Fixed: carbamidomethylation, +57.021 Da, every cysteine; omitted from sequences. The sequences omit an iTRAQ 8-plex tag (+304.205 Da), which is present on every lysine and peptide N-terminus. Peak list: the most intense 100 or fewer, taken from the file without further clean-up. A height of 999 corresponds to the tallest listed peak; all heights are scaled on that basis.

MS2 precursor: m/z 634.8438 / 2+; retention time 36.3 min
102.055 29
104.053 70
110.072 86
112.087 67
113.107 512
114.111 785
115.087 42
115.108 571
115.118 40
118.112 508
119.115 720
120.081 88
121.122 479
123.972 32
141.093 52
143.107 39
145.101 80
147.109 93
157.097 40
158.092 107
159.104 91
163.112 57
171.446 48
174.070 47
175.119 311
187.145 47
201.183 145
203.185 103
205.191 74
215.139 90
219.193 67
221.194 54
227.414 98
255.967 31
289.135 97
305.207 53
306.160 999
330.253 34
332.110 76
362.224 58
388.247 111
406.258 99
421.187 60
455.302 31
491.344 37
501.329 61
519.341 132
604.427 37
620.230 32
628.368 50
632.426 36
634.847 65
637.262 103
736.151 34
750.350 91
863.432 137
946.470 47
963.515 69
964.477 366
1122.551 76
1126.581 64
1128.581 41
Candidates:
#1 TLLSEDMR (99%)
Molecular formula: C46[13C]7H93N14[15N]O18S | Calculated monoisotopic mass: 1267.6749 Da | Error: -1.5 ppm | Intensity explained: 72% | Backbone bonds with an ion: 6 of 7 | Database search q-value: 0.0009 | Measured neutral mass: 1267.673 Da
Matched peaks: imm. E = 102.055 | imm. M = 104.053 | imm. R-17 = 112.087 | reporter = 113.107 | reporter = 114.111 | reporter = 115.108 | reporter = 115.118 | reporter = 118.112 | reporter = 119.115 | reporter = 121.122 | y1-17 = 158.092 | y1 = 175.119 | y2-17 = 289.135 | y2 = 306.160 | int(SED) = 332.110 | b1 = 406.258 | y3 = 421.187 | a2 = 491.344 | b2-18 = 501.329 | b2 = 519.341 | a3 = 604.427 | y5-17 = 620.230 | b3 = 632.426 | precursor^2+ = 634.847 | y5 = 637.262 | y6 = 750.350 | y7 = 863.432 | b6 = 963.515

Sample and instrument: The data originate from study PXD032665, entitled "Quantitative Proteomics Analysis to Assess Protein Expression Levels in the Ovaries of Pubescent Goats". Species sampled: Capra hircus. Recorded for this sample: strain: Anhui white goat; material: ovary; itraq mix: prepubertal and pubertal ovaries. Peptides were produced with trypsin as the protease. The measurements were made on Q Exactive HF.